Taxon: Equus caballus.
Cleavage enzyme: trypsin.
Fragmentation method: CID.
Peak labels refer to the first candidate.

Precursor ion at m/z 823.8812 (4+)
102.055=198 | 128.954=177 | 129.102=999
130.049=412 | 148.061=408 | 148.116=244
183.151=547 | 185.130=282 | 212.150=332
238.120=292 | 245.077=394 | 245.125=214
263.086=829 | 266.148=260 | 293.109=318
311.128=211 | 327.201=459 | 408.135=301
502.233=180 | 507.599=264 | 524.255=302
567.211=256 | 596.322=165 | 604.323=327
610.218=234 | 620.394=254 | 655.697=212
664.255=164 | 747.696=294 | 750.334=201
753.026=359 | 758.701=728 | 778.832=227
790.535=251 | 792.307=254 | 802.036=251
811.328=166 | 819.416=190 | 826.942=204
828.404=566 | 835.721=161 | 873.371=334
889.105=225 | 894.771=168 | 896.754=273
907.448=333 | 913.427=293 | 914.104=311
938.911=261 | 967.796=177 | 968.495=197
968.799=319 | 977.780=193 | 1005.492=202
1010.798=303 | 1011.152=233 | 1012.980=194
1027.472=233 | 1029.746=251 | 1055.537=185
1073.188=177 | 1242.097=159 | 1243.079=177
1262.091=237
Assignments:
y1 +E: 148.061
y2 +D: 263.086
b22^2: 1242.097
b22^3: 828.404
b26^3: 967.796
b27^3 +E: 1010.798
y1-H2O: 130.049
y2-H2O: 245.077
y7-H2O: 792.307
imm. E: 102.055
First choice: SKPFPWGDGNHTLFHNSHVNPLPTGYEDE
P(correct): 60%
Runners-up: other - 40%
Neutral mass: 3291.496 Da